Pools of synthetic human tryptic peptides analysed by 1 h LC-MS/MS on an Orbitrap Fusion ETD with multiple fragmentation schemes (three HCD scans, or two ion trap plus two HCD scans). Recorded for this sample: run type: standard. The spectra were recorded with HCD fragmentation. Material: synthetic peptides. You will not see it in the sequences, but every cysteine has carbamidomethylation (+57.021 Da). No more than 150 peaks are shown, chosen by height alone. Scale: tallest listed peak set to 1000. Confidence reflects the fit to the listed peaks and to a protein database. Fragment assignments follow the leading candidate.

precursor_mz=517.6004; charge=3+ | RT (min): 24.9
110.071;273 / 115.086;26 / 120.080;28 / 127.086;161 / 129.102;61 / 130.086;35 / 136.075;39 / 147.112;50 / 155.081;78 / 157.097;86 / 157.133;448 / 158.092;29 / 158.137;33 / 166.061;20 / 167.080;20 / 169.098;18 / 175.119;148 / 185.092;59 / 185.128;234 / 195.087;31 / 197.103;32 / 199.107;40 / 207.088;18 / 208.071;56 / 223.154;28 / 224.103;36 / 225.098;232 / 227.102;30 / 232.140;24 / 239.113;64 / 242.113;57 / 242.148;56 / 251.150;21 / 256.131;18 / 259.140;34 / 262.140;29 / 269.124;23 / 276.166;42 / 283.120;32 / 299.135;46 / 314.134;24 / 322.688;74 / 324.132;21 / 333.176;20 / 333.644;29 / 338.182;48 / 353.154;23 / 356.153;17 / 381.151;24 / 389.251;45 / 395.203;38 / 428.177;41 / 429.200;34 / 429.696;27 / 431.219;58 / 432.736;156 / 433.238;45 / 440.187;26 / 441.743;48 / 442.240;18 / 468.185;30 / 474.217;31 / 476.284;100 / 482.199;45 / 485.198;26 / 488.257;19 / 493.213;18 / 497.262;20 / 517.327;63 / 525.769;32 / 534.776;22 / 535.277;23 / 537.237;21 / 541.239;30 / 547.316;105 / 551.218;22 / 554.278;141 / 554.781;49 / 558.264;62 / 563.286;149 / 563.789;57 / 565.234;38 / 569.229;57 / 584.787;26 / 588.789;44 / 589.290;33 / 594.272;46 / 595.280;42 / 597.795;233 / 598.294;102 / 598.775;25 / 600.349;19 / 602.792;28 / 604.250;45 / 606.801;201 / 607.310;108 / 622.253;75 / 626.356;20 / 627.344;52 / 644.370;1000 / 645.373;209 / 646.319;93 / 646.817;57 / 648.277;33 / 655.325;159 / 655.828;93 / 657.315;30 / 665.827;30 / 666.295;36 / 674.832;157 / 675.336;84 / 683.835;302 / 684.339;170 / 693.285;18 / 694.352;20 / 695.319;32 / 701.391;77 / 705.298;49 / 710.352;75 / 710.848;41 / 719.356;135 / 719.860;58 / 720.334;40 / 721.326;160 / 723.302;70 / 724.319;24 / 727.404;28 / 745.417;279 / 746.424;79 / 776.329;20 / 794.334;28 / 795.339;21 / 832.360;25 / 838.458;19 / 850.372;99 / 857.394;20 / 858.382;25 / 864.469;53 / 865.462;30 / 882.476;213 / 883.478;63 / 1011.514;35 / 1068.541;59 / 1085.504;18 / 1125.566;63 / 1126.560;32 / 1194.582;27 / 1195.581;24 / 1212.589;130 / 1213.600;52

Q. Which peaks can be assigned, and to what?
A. 175.119 [y1], 276.166 [y2], 389.251 [y3], 476.284 [y4], 547.316 [y5], 644.370 [y6], 322.688 [y6(2+)], 745.417 [y7], 882.476 [y8], 441.743 [y8(2+)], 1011.514 [y9], 1068.541 [y10], 534.776 [y10(2+)], 1125.566 [y11], 563.286 [y11(2+)], 1212.589 [y12], 606.801 [y12(2+)], 655.325 [y13(2+)], 683.835 [y14(2+)], 719.356 [y15(2+)], 185.128 [b2], 242.148 [b3], 158.092 [y1-NH3], 259.140 [y2-NH3], 626.356 [y6-H2O], 627.344 [y6-NH3], 727.404 [y7-H2O], 864.469 [y8-H2O], 865.462 [y8-NH3], 432.736 [y8-H2O(2+)], 497.262 [y9-H2O(2+)], 525.769 [y10-H2O(2+)], 554.278 [y11-H2O(2+)], 1194.582 [y12-H2O], 597.795 [y12-H2O(2+)], 646.319 [y13-H2O(2+)], 674.832 [y14-H2O(2+)], 710.352 [y15-H2O(2+)], 157.133 [a2], 127.086 [int(GP-CO)], 155.081 [int(GP)], 157.097 [int(PS-CO)], 167.080 [int(PS-H2O)], 169.098 [int(PA)], 185.092 [int(PS)], 199.107 [int(TP)], 224.103 [int(GPS-H2O)], 239.113 [int(HT)], 242.113 [int(GPS)], 299.135 [int(GPSG)], 324.132 [int(GEH)], 381.151 [int(GGEH)], 428.177 [int(PSGGE)], 565.234 [int(PSGGEH)], 110.071 [Imm-H], 158.137 [a2 isotope], 433.238 [y8-H2O(2+) isotope], 442.240 [y8(2+) isotope], 535.277 [y10(2+) isotope], 554.781 [y11-H2O(2+) isotope], 563.789 [y11(2+) isotope], 598.294 [y12-H2O(2+) isotope], 645.373 [y6 isotope], 646.817 [y13-H2O(2+) isotope], 655.828 [y13(2+) isotope], 675.336 [y14-H2O(2+) isotope], 684.339 [y14(2+) isotope], 710.848 [y15-H2O(2+) isotope], 719.860 [y15(2+) isotope], 746.424 [y7 isotope], 883.478 [y8 isotope], 1126.560 [y11 isotope], 1195.581 [y12-H2O isotope], 1213.600 [y12 isotope]

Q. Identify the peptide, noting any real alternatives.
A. LAGPSGGEHTPASLTR
Match probability: 99%
Other candidates: nothing close

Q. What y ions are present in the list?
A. y1, y2, y3, y4, y5, y6, y7, y8, y9, y10, y11, y12, y13, y14 and y15.

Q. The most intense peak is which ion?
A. Ion y6 is the peak at m/z 644.370: the last 6 residues (PASLTR), charge 1+.

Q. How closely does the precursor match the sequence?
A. Computed m/z 517.6022, giving -3.5 ppm error.